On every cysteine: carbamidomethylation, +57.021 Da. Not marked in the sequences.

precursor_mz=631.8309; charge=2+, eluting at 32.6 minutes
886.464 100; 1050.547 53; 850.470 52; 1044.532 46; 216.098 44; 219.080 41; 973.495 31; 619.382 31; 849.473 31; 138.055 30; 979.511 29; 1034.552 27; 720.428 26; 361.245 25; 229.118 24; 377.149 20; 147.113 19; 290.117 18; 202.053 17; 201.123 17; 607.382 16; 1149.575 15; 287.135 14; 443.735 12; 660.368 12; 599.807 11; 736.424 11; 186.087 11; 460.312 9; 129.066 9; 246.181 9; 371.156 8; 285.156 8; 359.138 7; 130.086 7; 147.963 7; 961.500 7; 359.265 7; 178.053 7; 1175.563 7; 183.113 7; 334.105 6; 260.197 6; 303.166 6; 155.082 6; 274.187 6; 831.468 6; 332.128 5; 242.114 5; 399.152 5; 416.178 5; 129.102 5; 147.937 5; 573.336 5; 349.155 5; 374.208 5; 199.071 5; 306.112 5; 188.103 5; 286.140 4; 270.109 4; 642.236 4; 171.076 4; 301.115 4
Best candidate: LDGQETPYLVK, probable, 90%
Formula: C57H91N13O19; Monoisotopic mass: 1261.6554 Da; Mass error: -6.5 ppm; Explained intensity: 24%; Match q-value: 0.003; Source protein: Segment polarity protein dishevelled homolog DVL-3 (DVL3, Q92997); Taxon: Homo sapiens; Precursor neutral mass: 1261.647 Da; Cleavage: one end was not made by the enzyme; Order not shown by the fragments: P7-Y8
Peak assignments: y5 = 619.382 | y7 = 849.473 | y9 = 1034.552 | y6 = 720.428 | b2 = 229.118 | y1 = 147.113 | a2 = 201.123 | y10 = 1149.575 | y2 = 246.181 | y1-17 = 130.086 | y3 = 359.265 | y7-18 = 831.468 | internal-GQET = 416.178 | y1-18 = 129.102 | internal-PYL = 374.208 | b3 = 286.140 | internal-DGQ = 301.115

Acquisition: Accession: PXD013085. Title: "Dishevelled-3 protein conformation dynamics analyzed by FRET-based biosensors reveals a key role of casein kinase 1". Organism(s): Homo sapiens. Recorded for this sample: strain: HEK293; material: immunoprecipitated FLAG-DVL3 gel band from cells; genotype: FLAG-DVL3 overexpression; extract: in-gel trypsin/chymotrypsin digest, unenriched; method: nanoLC-MS/MS DDA HCD, 65 min gradient. The peptides come from proteins digested with trypsin. Fragmented using HCD.